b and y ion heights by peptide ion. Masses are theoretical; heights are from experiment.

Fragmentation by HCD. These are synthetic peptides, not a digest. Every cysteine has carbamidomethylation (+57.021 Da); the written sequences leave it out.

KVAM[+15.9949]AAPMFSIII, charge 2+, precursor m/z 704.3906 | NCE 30
132.102 -> 5 (y1)
245.186 -> 100 (y2)
294.662 -> 3 (b6^2)
299.208 -> 2 (b3)
343.189 -> 18 (b7^2)
408.709 -> 7 (b8^2)
446.243 -> 2 (b4)
482.243 -> 24 (b9^2)
525.759 -> 50 (b10^2)
582.301 -> 3 (b11^2)
588.317 -> 59 (b6)
685.370 -> 2 (b7)
816.411 -> 54 (b8)
820.464 -> 3 (y7)
963.479 -> 20 (b9)
1050.511 -> 92 (b10)
1163.595 -> 82 (b11)
1276.679 -> 4 (b12)

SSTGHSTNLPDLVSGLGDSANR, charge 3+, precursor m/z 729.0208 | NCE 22
175.119 -> 2 (y1)
289.162 -> 4 (y2)
360.199 -> 5 (y3)
366.685 -> 2 (y7^2)
395.196 -> 2 (y8^2)
438.712 -> 17 (y9^2)
443.207 -> 5 (b9^2)
447.231 -> 12 (y4)
488.246 -> 9 (y10^2)
491.733 -> 3 (b10^2)
544.788 -> 2 (y11^2)
549.247 -> 26 (b11^2)
557.231 -> 1 (b6)
562.258 -> 19 (y5)
605.789 -> 77 (b12^2)
619.279 -> 100 (y6)
650.828 -> 22 (y13^2)
655.323 -> 61 (b13^2)
698.839 -> 30 (b14^2)
707.370 -> 2 (y14^2)
727.350 -> 21 (b15^2)
732.363 -> 21 (y7)
772.322 -> 5 (b8)
783.892 -> 23 (b16^2)
789.385 -> 53 (y8)
812.402 -> 7 (b17^2)
869.916 -> 1 (b18^2)
876.417 -> 92 (y9)
885.406 -> 39 (b9)
913.432 -> 2 (b19^2)
948.950 -> 1 (b20^2)
975.485 -> 16 (y10)
1088.569 -> 1 (y11)
1097.486 -> 11 (b11)
1203.596 -> 2 (y12)
1210.570 -> 13 (b12)
1300.649 -> 3 (y13)
1309.638 -> 7 (b13)
1453.692 -> 2 (b15)

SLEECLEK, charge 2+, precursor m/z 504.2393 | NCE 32
147.113 -> 10 (y1)
201.123 -> 35 (b2)
275.139 -> 1 (y4^2)
276.155 -> 11 (y2)
330.166 -> 3 (b3)
389.239 -> 9 (y3)
404.181 -> 1 (y6^2)
459.209 -> 1 (b4)
460.723 -> 2 (y7^2)
549.270 -> 17 (y4)
619.239 -> 1 (b5)
678.313 -> 26 (y5)
732.323 -> 1 (b6)
807.355 -> 100 (y6)
920.439 -> 3 (y7)

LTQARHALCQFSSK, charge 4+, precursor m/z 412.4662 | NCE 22
147.113 -> 23 (y1)
215.139 -> 5 (b2)
234.145 -> 24 (y2)
234.626 -> 5 (y4^2)
321.177 -> 99 (y3)
351.187 -> 12 (b9^3)
354.201 -> 15 (b6^2)
389.720 -> 37 (b7^2)
393.873 -> 5 (b10^3)
446.262 -> 27 (b8^2)
468.245 -> 65 (y4)
478.242 -> 18 (y12^3)
511.925 -> 100 (y13^3)
526.277 -> 50 (b9^2)
590.306 -> 91 (b10^2)
596.304 -> 12 (y5)
756.334 -> 11 (y6)
778.432 -> 4 (b7)

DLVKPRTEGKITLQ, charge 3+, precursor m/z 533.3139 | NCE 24
147.076 -> 67 (y1)
229.118 -> 48 (b2)
260.160 -> 12 (y2)
328.187 -> 13 (b3)
355.221 -> 3 (b6^2)
361.208 -> 2 (y3)
470.267 -> 5 (b8^2)
562.825 -> 10 (b10^2)
571.830 -> 71 (y10^2)
619.367 -> 15 (b11^2)
635.878 -> 69 (y11^2)
669.891 -> 21 (b12^2)
685.412 -> 100 (y12^2)
726.433 -> 75 (b13^2)